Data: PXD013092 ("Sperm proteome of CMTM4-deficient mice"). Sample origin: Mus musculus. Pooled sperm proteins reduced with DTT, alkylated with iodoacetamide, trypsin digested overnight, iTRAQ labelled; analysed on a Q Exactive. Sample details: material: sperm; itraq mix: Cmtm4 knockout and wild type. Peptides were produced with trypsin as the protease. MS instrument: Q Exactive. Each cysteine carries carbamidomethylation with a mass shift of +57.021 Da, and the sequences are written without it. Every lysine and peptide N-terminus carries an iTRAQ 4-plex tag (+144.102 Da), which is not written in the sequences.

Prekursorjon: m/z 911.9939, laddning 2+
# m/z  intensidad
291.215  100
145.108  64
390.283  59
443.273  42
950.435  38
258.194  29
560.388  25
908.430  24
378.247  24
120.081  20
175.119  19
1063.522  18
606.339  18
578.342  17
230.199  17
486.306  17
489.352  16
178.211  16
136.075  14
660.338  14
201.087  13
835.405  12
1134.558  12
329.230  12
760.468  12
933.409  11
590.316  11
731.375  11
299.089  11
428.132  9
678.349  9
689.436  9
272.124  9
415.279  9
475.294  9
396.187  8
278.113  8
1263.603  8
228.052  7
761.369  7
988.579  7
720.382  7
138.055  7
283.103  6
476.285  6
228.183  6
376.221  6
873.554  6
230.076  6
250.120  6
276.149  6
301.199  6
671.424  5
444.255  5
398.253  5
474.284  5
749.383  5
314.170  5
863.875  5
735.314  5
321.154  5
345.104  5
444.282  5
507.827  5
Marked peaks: y1 +K = 291.22, y2 +V = 390.28, y3 +V = 489.35, y4 +A = 560.39, y5 +E = 689.44, y6 +A = 760.47, y7 +L = 873.55, y8 +D = 988.58, b1 +L = 258.19, b2 +A = 329.23, b3 +N = 443.27, b4 +Y = 606.34, b5 +N = 720.38, b6 +D = 835.41, b7 +D = 950.44, b8 +L = 1063.52, b9 +A = 1134.56, b10 +E = 1263.60, y5-H2O = 671.42, b7-NH3 = 933.41, a1 = 230.20, a3 = 415.28, a4 = 578.34, int(AE) = 201.09, int(ND) = 230.08, int(NY-CO) = 250.12, int(AEA) = 272.12, int(NY) = 278.11, int(LAE) = 314.17, int(NDD) = 345.10, imm. Y = 136.08, whole tag = 145.11
First choice: LANYNDDLAEAVVK (99%)
Precursor mass error: +0.9 ppm
Cleavages seen: 13 of 13
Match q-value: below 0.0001
Protein: Sperm-associated antigen 6 (Spag6, Q9JLI7)
Location: 68-81
Neutral mass: 1821.973 Da
Order taken from the database: none